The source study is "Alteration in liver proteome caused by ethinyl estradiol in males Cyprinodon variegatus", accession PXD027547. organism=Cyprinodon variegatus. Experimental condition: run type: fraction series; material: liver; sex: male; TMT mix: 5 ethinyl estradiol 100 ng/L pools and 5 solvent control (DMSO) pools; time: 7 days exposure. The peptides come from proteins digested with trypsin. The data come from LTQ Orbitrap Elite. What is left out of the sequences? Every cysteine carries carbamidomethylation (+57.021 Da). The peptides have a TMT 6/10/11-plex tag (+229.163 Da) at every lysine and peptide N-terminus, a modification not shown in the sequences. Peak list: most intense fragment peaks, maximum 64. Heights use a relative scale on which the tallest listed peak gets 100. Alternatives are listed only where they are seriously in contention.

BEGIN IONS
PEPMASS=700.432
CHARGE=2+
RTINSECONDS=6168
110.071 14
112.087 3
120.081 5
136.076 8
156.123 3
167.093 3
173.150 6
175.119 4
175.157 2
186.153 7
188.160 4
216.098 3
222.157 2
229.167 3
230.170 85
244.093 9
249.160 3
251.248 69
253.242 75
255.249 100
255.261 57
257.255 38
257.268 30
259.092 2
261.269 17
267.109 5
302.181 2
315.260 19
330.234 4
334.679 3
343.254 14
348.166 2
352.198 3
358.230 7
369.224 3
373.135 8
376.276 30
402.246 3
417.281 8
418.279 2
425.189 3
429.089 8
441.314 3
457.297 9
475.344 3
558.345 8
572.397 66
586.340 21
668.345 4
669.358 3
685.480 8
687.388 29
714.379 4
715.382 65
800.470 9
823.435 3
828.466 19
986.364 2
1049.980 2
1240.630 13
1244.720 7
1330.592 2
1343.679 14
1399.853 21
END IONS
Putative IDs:
1. INEEIPVK (confidence 0.99)
PTMs: only the fixed ones; Chemical formula: C58[13C]8H112N12[15N]2O18; Calculated mass: 1398.8488 Da; Bond coverage: 7 of 7; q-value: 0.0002; Source protein: Heteroous nuclear ribonucleoprotein U like 1 (A0A3Q2GG10); Species: Cyprinodon variegatus; Precursor neutral mass: 1398.849 Da; Order not fixed by the main ion series: none
Marked peaks: whole tag 230.170, a1 315.260, b1 343.254, int. NEE 373.135, y1 376.276, b2 457.297, y2 475.344, a3 558.345, y3 572.397, b3 586.340, y4 685.480, a4 687.388, b4 715.382, a5 800.470, b5 828.466, p 1399.853